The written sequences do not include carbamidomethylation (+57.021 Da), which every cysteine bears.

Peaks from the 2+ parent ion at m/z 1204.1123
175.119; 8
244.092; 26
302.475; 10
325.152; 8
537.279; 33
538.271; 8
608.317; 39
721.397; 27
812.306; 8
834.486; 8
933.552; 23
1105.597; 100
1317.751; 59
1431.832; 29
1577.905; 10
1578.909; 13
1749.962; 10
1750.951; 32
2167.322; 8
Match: EVNEGEGDFLLVGDVILAGTGFR - 0.90
Formula: C107H167N27O36
Calculated mass: 2406.2067 Da
Bonds covered: 10 of 22
Neutral mass: 2406.210 Da
Stretches of unproven order: E1-E6, G7-D8, F9-L10, L11-V12, G13-D14, G19-F22
Peak assignments:
| m/z | ion |
|---|---|
| 1105.597 | y11 |
| 1317.751 | y13 |
| 608.317 | y6 |
| 537.279 | y5 |
| 721.397 | y7 |
| 244.092 | NE internal |
| 933.552 | y9 |
| 1578.909 | y15 M+1 |
| 1577.905 | y15 |
| 1749.962 | y17 |
| 812.306 | b8-H2O |
| 175.119 | y1 |
| 325.152 | b3-H2O |
| 834.486 | y8 |

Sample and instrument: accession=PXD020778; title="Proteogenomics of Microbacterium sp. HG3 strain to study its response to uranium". The sample is from Microbacterium sp. The sample: strain: HG3. Protein digestion was performed with trypsin. Spectra were acquired on Q Exactive HF.